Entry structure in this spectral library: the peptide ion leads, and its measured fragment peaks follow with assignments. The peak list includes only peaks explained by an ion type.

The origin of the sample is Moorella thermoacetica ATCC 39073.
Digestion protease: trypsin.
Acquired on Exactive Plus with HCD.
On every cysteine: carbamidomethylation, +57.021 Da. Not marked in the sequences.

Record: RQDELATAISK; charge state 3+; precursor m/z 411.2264
86.097	897	L/I immonium
88.040	16	D immonium
102.055	144	E immonium
112.087	22	R-NH3 immonium
129.102	166	y1-H2O
130.086	54	y1-NH3
145.097	95	int(AT-CO)
147.113	115	y1
155.081	52	int(AT-H2O)
157.133	56	int(LA-CO)
173.092	117	int(AT)
185.128	39	int(LA)
201.123	33	y4-NH3^2+
216.134	83	y2-H2O
217.082	15	int(DE-CO)
226.118	148	int(ATA-H2O)
234.144	428	y2
244.129	35	int(ATA)
245.077	15	int(DE)
256.117	13	b4-H2O^2+
260.160	27	y5^2+
265.121	31	b4^2+
268.165	16	int(LAT-H2O)
272.161	14	int(AIS)
285.166	79	b2
286.175	36	int(LAT)
286.672	25	y6-H2O^2+
329.217	60	y3-H2O
343.216	14	y7-H2O^2+
347.228	215	y3
357.213	30	int(LATA)
373.208	17	int(TAIS)
382.183	14	b3-H2O
383.164	50	b3-NH3
400.193	461	b3
418.265	192	y4
501.240	147	a4
501.303	16	y5-H2O
511.221	12	b4-H2O
512.210	29	b4-NH3
519.313	248	y5
529.235	999	b4
572.339	144	y6-H2O
590.349	265	y6
614.321	79	a5
624.311	15	b5-H2O
642.319	326	b5
703.436	26	y7
713.355	99	b6
796.395	23	b7-H2O
ID confidence: 99%

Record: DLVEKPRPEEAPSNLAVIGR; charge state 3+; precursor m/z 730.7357
175.119	251	y1
183.077	97	int(EA-H2O)
201.087	65	int(EA)
201.123	974	a2
227.102	68	int(PE)
229.118	898	b2
232.140	53	y2
240.134	214	int(EK-H2O)
258.143	53	int(EK)
328.187	238	b3
345.224	68	y3
386.207	94	int(SNLA)
444.293	132	y4
457.231	56	b4
463.775	146	y9^2+
515.330	336	y5
628.411	98	y6
654.698	82	y18^3+
692.396	60	y19^3+
742.457	110	y7
781.896	66	b14^2+
794.932	69	y15-NH3^2+
795.430	77	y15-NH3^2+ isotope
803.438	999	y15^2+
829.490	138	y8
867.491	522	y16^2+
923.010	101	y17-H2O^2+
926.545	240	y9
932.010	983	y17^2+
981.542	540	y18^2+
997.582	64	y10
1264.651	111	b11
1352.715	80	y13
ID confidence: 99%

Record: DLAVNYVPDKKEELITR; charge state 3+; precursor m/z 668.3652
143.118	149	int(AV-CO)
157.133	20	int(LA-CO)
171.113	63	int(AV)
175.119	154	y1
185.129	26	int(LA)
201.123	999	a2
213.087	25	int(PD)
214.118	103	int(VN)
229.118	710	b2
235.144	46	int(YV-CO)
244.129	21	int(DK)
250.118	144	int(NY-CO)
263.138	17	int(YV)
276.167	32	y2
278.113	213	int(NY)
285.155	106	int(AVN)
300.155	546	b3
341.182	88	int(PDK)
371.227	21	a4
377.181	307	int(VNY)
389.253	27	y3
399.224	54	b4
444.760	20	y7^2+
448.216	98	int(AVNY)
469.277	24	int(PDKK)
476.253	20	int(VNYV)
502.334	66	y4
508.808	173	y8^2+
566.323	38	y9^2+
568.647	19	y14^3+
592.331	18	y15^3+
605.842	64	y10-H2O^2+
614.848	703	y10^2+
631.382	84	y5
655.376	18	y11-H2O^2+
664.383	218	y11^2+
676.332	25	b6
745.913	106	y12^2+
760.419	156	y6
794.423	83	y13-NH3^2+
802.934	341	y13^2+
843.962	33	y14-NH3^2+
852.468	211	y14^2+
879.481	32	y15-NH3^2+
887.987	209	y15^2+
1016.607	117	y8
1131.632	39	y9
1210.676	16	y10-H2O
1211.664	25	y10-NH3
1228.688	856	y10
1327.760	50	y11
1490.814	16	y12
ID confidence: 99%

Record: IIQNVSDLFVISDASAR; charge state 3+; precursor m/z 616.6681
158.092	70	y1-NH3
173.128	79	int(IS-CO)
175.118	276	y1
183.112	16	int(IS-H2O)
185.164	111	int(VI-CO)
199.180	175	a2
201.123	113	int(IS)
203.065	17	int(SD)
213.158	43	int(VI)
219.149	42	int(FV-CO)
227.174	60	b2
229.116	18	int(DL)
233.164	55	int(LF-CO)
242.149	75	int(IQ)
243.107	49	int(QN)
246.154	37	y2
247.142	23	int(FV)
261.158	22	int(LF)
274.101	21	int(SDA)
333.187	78	y3
342.175	17	int(QNV)
355.232	43	b3
356.192	17	int(IQN)
387.195	41	y4-NH3
404.224	531	y4
455.259	50	int(IQNV)
463.215	22	int(SDLF)
469.276	49	b4
502.224	45	y5-NH3
519.250	421	y5
568.344	110	b5
588.273	52	y6-H2O
606.281	999	y6
719.366	479	y7
738.378	18	y14-H2O^2+
752.385	21	b7-H2O
753.378	54	b7-NH3
770.401	153	b7
818.431	179	y8
866.460	70	b8-NH3
883.485	166	b8
965.502	48	y9
1013.534	39	b9-NH3
1030.556	68	b9
ID confidence: 99%